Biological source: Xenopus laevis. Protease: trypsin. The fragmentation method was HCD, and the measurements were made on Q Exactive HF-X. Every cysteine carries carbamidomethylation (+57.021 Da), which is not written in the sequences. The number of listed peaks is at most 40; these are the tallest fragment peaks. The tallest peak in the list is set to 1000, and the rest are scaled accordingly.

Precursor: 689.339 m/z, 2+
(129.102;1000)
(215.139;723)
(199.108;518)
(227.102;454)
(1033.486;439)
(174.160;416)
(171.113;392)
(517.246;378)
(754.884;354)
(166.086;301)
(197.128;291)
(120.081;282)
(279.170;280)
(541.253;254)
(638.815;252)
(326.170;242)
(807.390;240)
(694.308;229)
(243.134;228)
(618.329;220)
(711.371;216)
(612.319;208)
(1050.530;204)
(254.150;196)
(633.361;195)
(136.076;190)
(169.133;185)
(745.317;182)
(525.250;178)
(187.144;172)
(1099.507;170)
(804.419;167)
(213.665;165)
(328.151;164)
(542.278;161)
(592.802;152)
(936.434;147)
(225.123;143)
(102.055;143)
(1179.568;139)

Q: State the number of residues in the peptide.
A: Number of residues: 12.

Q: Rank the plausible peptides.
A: TPECEKPVGTLF (99%)

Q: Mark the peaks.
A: 102.055 is imm. E; 120.081 is imm. F; 166.086 is y1; 171.113 is a2; 199.108 is b2; 254.150 is int. PVG; 279.170 is y2; 328.151 is b3; 541.253 is b10-H2O²⁺; 633.361 is y6; 638.815 is y11²⁺; 745.317 is b6; 1050.530 is y9; 1099.507 is b10; 1179.568 is y10

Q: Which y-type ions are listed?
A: y1, y2, y6, y9, y10 and y11.

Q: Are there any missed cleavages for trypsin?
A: No, none.